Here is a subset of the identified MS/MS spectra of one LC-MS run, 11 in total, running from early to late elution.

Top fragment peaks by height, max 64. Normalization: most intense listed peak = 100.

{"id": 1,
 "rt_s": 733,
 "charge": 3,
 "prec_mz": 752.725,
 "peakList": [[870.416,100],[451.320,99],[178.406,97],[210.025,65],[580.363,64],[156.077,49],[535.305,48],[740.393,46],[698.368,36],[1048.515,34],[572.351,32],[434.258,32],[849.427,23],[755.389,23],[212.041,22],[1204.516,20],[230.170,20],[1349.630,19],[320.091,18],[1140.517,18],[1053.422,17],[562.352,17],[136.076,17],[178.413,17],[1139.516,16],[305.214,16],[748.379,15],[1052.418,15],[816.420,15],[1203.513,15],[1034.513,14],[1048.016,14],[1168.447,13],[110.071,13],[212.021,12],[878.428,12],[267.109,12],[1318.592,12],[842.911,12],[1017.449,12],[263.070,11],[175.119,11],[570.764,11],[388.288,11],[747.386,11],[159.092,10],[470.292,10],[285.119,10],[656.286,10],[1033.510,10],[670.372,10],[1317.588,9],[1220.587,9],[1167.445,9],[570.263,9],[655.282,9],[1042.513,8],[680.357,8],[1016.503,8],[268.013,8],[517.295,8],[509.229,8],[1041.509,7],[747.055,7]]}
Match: (tmtpro)-K(tmtpro)SDEQEDEDAIVNR
How sure: 90%
Not ruled out: -
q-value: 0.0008
Protein's organism: Homo sapiens
Explained peaks:
- y1, 175.119
- intact tag, 305.214
- b3^2, 470.292
- y5, 572.351
- precursor-NH3^3, 747.055
- precursor-NH3^3 M+1, 747.386
- y7, 816.420
- b9^2, 842.911
- b10^2, 878.428
- y11, 1317.588
- y11 M+1, 1318.592

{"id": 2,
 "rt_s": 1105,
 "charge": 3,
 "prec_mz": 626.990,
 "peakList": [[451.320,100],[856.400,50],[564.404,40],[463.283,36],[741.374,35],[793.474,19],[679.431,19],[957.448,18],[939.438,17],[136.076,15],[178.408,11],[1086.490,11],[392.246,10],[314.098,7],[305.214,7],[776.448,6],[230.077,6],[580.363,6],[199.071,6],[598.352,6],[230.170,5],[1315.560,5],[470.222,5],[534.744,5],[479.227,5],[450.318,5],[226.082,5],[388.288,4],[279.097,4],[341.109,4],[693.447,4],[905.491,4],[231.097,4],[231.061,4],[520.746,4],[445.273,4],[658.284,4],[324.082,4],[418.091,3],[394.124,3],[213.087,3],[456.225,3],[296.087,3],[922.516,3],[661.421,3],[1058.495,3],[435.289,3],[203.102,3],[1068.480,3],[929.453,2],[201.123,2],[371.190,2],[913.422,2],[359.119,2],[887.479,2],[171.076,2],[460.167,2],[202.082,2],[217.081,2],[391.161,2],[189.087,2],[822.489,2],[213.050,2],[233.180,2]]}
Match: (tmtpro)-SAYDDTENDLK(tmtpro)
How sure: 99%
Not ruled out: -
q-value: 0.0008
Protein's organism: Homo sapiens
Explained peaks:
- immonium Y, 136.076
- int DT-CO, 189.087
- int DT-H2O, 199.071
- int ND-CO, 202.082
- int TE-CO, 203.102
- int TE-H2O, 213.087
- int DT, 217.081
- int ND, 230.077
- int DD, 231.061
- int TE, 231.097
- int YD, 279.097
- intact tag, 305.214
- int END-H2O, 341.109
- int END, 359.119
- b1, 392.246
- int YDD, 394.124
- a2, 435.289
- b2-H2O, 445.273
- y1, 451.320
- int DTEN, 460.167
- b2, 463.283
- y2, 564.404
- a3, 598.352
- y3-H2O, 661.421
- y3, 679.431
- b4, 741.374
- y4-NH3, 776.448
- y4, 793.474
- b5, 856.400
- y5-NH3, 905.491
- y5, 922.516
- a6, 929.453
- b6-H2O, 939.438
- b6, 957.448
- a7, 1058.495
- b7-H2O, 1068.480
- b7, 1086.490
- b9, 1315.560

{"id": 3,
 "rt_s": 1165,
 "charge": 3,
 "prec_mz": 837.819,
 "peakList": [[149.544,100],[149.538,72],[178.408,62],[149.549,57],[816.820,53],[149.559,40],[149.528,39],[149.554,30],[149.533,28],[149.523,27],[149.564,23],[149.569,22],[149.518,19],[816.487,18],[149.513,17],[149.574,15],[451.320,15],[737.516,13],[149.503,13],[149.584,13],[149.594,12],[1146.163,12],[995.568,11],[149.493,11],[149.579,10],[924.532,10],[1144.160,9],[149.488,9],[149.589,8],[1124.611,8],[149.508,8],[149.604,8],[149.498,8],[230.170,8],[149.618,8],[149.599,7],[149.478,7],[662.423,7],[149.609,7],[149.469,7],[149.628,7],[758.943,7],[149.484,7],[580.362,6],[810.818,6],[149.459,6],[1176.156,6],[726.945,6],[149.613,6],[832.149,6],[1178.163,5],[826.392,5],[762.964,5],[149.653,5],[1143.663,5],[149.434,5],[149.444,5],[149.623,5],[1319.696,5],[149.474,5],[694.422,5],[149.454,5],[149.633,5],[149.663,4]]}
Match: (tmtpro)-K(tmtpro)PM(ox)VLGHEASGTVEK(tmtpro)
How sure: 90%
Not ruled out: -
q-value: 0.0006
Protein's organism: Homo sapiens
Explained peaks:
- y1, 451.320
- y2, 580.362
- b7^2, 694.422
- b1, 737.516
- b8^2, 758.943
- precursor-CH4SO^3, 816.487
- precursor-NH3^3, 832.149
- y6, 924.532
- y7, 995.568
- y8, 1124.611

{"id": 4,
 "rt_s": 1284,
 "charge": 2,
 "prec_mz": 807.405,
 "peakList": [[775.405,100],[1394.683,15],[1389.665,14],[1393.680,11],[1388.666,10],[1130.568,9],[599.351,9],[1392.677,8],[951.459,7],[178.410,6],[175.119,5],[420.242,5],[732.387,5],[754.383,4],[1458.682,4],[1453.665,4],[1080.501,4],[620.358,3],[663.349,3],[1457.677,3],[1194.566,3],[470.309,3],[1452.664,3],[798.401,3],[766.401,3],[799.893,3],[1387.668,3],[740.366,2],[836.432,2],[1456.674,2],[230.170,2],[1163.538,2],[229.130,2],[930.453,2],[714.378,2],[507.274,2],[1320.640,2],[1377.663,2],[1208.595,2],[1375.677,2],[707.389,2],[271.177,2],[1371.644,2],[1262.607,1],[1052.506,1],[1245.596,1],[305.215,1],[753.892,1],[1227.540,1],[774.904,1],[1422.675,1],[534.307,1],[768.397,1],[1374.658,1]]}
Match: (tmtpro)-DSISEDEM(ox)VLR
How sure: 90%
Not ruled out: -
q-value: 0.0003
Protein's organism: Homo sapiens
Explained peaks:
- y1, 175.119
- y2-NH3, 271.177
- intact tag, 305.215
- b1, 420.242
- y4-CH4SO, 470.309
- b2, 507.274
- y4, 534.307
- y5-CH4SO, 599.351
- b3, 620.358
- y5, 663.349
- b4, 707.389
- y6-CH4SO, 714.378
- precursor-CH4SO^2, 775.405
- precursor-H2O^2, 798.401
- b5, 836.432
- y8-CH4SO, 930.453
- b6, 951.459
- a7, 1052.506
- b7, 1080.501
- y10-CH4SO, 1130.568
- b8-CH4SO, 1163.538
- y10, 1194.566
- b8, 1227.540
- b9-CH4SO, 1262.607

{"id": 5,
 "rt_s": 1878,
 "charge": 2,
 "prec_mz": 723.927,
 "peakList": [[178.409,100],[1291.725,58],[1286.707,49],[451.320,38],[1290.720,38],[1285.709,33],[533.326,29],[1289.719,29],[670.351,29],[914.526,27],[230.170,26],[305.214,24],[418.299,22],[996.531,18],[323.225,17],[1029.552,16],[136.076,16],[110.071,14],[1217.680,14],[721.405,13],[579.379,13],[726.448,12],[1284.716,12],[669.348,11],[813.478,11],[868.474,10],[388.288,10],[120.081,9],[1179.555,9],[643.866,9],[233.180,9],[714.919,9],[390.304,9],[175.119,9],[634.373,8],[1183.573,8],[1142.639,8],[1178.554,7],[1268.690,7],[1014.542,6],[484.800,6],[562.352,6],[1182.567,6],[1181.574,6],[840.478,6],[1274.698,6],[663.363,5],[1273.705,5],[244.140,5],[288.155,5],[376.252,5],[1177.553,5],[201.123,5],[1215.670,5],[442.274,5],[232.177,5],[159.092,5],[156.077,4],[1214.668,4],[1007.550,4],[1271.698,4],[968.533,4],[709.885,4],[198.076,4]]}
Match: (tmtpro)-LDTSFQK(tmtpro)
How sure: 99%
Not ruled out: -
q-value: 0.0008
Protein's organism: Homo sapiens
Explained peaks:
- immonium F, 120.081
- intact tag, 305.214
- a1, 390.304
- b1, 418.299
- y1, 451.320
- b2, 533.326
- y2-NH3, 562.352
- y2, 579.379
- b3, 634.373
- precursor-H2O^2, 714.919
- b4, 721.405
- y3, 726.448
- y4, 813.478
- a5, 840.478
- b5, 868.474
- y5, 914.526
- a6, 968.533
- b6, 996.531
- y6, 1029.552

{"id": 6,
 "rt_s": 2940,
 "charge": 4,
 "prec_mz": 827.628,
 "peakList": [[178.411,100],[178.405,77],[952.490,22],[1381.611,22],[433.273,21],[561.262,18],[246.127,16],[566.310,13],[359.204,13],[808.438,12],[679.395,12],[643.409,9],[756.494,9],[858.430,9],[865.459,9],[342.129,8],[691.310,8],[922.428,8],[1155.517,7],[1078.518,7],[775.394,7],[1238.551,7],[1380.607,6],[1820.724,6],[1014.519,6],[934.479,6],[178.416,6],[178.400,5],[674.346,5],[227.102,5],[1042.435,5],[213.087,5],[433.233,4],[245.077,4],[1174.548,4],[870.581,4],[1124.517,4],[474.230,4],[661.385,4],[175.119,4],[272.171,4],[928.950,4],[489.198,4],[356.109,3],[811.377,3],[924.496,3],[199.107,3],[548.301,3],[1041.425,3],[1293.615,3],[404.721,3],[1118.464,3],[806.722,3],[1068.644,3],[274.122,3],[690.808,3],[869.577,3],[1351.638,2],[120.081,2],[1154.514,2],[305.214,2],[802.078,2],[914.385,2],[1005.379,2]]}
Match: (tmtpro)-SSSLEGSPDEFSNGEELC(cam)GVM(ox)TISDSPR
How sure: 99%
Not ruled out: -
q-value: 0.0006
Protein's organism: Homo sapiens
Explained peaks:
- immonium F, 120.081
- y1, 175.119
- y2, 272.171
- intact tag, 305.214
- int PDE, 342.129
- y3, 359.204
- y4, 474.230
- int PDEF, 489.198
- b3-H2O, 548.301
- y5, 561.262
- b3, 566.310
- b4-H2O, 661.385
- y6, 674.346
- b4, 679.395
- y7, 775.394
- b5, 808.438
- y8-CH4SO, 858.430
- b6, 865.459
- y8, 922.428
- a7, 924.496
- b7-H2O, 934.479
- b7, 952.490
- y10-CH4SO, 1014.519
- y10, 1078.518
- y11-CH4SO, 1174.548
- y11, 1238.551
- b10, 1293.615
- y12, 1351.638

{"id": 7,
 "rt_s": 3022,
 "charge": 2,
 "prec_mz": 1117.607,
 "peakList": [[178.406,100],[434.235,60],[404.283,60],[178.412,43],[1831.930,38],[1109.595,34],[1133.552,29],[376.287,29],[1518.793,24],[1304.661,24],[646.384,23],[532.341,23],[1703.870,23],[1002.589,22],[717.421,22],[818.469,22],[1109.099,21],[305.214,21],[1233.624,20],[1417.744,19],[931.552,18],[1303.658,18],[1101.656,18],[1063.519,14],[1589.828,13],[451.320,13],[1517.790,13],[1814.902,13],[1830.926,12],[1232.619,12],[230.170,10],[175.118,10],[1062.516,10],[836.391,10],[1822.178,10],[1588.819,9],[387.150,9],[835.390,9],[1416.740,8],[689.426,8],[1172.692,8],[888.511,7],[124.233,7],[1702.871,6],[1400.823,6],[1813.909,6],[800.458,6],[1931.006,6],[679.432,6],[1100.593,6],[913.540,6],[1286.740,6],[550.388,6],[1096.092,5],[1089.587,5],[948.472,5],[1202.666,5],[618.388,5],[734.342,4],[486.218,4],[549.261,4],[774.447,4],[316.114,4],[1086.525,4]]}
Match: (tmtpro)-VQNATLAVANITNADSATR
How sure: 99%
Not ruled out: -
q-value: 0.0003
Protein's organism: Homo sapiens
Explained peaks:
- y1, 175.118
- intact tag, 305.214
- a1, 376.287
- b1, 404.283
- y4, 434.235
- b2, 532.341
- y5, 549.261
- a3, 618.388
- b3, 646.384
- a4, 689.426
- b4, 717.421
- y7, 734.342
- b5-H2O, 800.458
- b5, 818.469
- y8, 835.390
- y8 M+1, 836.391
- b6-H2O, 913.540
- b6, 931.552
- y9, 948.472
- b7, 1002.589
- y10, 1062.516
- b8, 1101.656
- precursor-NH3^2, 1109.099
- precursor-NH3^2 M+1, 1109.595
- y11, 1133.552
- b9, 1172.692
- y12, 1232.619
- b10, 1286.740
- y13, 1303.658
- y13 M+1, 1304.661
- y14, 1416.740
- y15, 1517.790
- y16, 1588.819
- y16 M+1, 1589.828
- y17, 1702.871
- y18-NH3, 1813.909
- y18-NH3 M+1, 1814.902
- y18, 1830.926

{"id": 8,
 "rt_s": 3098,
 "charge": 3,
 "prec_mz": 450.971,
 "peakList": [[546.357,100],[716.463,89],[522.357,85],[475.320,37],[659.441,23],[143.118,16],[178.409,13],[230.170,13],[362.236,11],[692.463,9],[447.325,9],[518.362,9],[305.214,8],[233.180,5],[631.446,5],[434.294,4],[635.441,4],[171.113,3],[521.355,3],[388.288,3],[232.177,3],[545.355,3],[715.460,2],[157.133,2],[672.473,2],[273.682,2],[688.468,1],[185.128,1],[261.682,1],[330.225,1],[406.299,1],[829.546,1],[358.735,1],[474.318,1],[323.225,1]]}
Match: (tmtpro)-GLALGIAK(tmtpro)
How sure: 99%
Not ruled out: -
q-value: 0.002
Protein's organism: Homo sapiens
Explained peaks:
- int LG-CO, 143.118
- int LA-CO, 157.133
- int LG, 171.113
- int LA, 185.128
- y2^2, 261.682
- intact tag, 305.214
- b1, 362.236
- y1-NH3, 434.294
- a2, 447.325
- b2, 475.320
- a3, 518.362
- y2, 522.357
- b3, 546.357
- a4, 631.446
- y3, 635.441
- b4, 659.441
- a5, 688.468
- y4, 692.463
- b5, 716.463
- b6, 829.546

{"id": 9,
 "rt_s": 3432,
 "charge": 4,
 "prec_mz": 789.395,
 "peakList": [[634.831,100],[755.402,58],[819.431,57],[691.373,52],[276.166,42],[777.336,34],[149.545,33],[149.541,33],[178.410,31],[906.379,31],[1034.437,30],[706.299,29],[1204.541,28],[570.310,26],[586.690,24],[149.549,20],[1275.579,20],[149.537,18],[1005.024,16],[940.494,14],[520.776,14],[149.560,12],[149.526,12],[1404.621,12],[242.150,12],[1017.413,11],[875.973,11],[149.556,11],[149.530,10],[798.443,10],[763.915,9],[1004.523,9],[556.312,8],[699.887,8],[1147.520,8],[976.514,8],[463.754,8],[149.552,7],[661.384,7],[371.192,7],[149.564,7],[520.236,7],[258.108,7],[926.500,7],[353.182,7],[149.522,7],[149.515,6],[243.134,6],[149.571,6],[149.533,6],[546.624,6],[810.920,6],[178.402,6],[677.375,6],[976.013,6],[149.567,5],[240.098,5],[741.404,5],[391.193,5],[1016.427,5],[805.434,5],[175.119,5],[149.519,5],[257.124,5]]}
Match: (tmtpro)-EQVHQGGVELQQLEAGLQEAGEEDTR
How sure: 99%
Not ruled out: -
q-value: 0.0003
Protein's organism: Homo sapiens
Explained peaks:
- y1, 175.119
- int QE-H2O, 240.098
- int LQ, 242.150
- int EL, 243.134
- int QQ, 257.124
- int QE, 258.108
- y2, 276.166
- int ELQ-H2O, 353.182
- int ELQ, 371.192
- y3, 391.193
- b5^2, 463.754
- y4, 520.236
- b7^2, 520.776
- b8^2, 570.310
- b9^2, 634.831
- b3, 661.384
- b10^2, 691.373
- y6, 706.299
- b11^2, 755.402
- y7, 777.336
- b4, 798.443
- b12-NH3^2, 810.920
- b12^2, 819.431
- b13^2, 875.973
- y8, 906.379
- b5, 926.500
- b14^2, 940.494
- b15^2, 976.013
- b15^2 M+1, 976.514
- b16^2, 1004.523
- b16^2 M+1, 1005.024
- y9-H2O, 1016.427
- y9-NH3, 1017.413
- y9, 1034.437
- y10, 1147.520
- y11, 1204.541
- y12, 1275.579
- y13, 1404.621

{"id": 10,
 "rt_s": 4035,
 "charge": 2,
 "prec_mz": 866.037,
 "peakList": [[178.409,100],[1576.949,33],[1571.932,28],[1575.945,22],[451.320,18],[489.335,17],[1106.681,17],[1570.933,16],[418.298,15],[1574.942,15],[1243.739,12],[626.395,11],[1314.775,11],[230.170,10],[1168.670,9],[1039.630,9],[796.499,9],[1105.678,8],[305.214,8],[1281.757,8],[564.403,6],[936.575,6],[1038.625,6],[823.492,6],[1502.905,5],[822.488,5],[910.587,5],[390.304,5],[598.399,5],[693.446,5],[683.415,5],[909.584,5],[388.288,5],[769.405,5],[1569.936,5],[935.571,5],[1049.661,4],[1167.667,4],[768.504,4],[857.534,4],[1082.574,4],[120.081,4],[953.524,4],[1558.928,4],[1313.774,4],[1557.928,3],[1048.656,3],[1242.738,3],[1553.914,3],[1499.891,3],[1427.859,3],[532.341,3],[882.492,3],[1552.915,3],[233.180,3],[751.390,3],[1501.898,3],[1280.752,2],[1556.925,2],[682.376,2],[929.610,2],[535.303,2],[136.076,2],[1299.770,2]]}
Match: (tmtpro)-LAHGLLEELK(tmtpro)
How sure: 99%
Not ruled out: -
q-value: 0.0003
Protein's organism: Homo sapiens
Explained peaks:
- intact tag, 305.214
- a1, 390.304
- b1, 418.298
- y1, 451.320
- b2, 489.335
- y2, 564.403
- a3, 598.399
- b3, 626.395
- b4, 683.415
- y3, 693.446
- a5, 768.504
- b5, 796.499
- y4, 822.488
- b6, 909.584
- b6 M+1, 910.587
- y5, 935.571
- b7, 1038.625
- y6, 1048.656
- y6 M+1, 1049.661
- y7, 1105.678
- b8, 1167.667
- y8, 1242.738
- b9, 1280.752
- y9, 1313.774

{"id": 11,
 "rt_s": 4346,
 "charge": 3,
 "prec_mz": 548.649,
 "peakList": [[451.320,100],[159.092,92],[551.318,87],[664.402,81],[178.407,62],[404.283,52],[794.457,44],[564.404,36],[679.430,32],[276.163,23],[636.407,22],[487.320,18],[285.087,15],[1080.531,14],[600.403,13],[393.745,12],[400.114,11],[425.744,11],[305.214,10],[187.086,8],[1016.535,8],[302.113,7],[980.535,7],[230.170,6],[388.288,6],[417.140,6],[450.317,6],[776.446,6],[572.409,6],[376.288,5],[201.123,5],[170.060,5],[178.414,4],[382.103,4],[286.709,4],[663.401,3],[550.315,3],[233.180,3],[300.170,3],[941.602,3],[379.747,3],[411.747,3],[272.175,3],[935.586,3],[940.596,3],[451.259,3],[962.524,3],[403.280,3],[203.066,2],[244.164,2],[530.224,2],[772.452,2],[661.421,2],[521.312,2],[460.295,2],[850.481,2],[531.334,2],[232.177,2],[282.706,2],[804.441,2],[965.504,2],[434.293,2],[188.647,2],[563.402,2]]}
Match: (tmtpro)-VM(ox)IWDDLK(tmtpro)
How sure: 99%
Not ruled out: -
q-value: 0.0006
Protein's organism: Homo sapiens
Explained peaks:
- immonium W, 159.092
- int IW-CO, 272.175
- y2^2, 282.706
- int IW, 300.170
- int WD, 302.113
- intact tag, 305.214
- a1, 376.288
- b1, 404.283
- int WDD, 417.140
- y1-NH3, 434.293
- y1, 451.320
- b2-CH4SO, 487.320
- int IWDD, 530.224
- b2, 551.318
- y2, 564.404
- b3-CH4SO, 600.403
- a3, 636.407
- y3-H2O, 661.421
- b3, 664.402
- y3, 679.430
- y4-H2O, 776.446
- y4, 794.457
- b4, 850.481
- y5-H2O, 962.524
- b5, 965.504
- y5, 980.535
- b6-CH4SO, 1016.535
- b6, 1080.531

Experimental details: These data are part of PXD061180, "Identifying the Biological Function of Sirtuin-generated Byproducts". Species: Homo sapiens. Enzymatic digestion was performed using trypsin. Acquisition details: instrument Orbitrap Fusion Lumos, fragmentation HCD.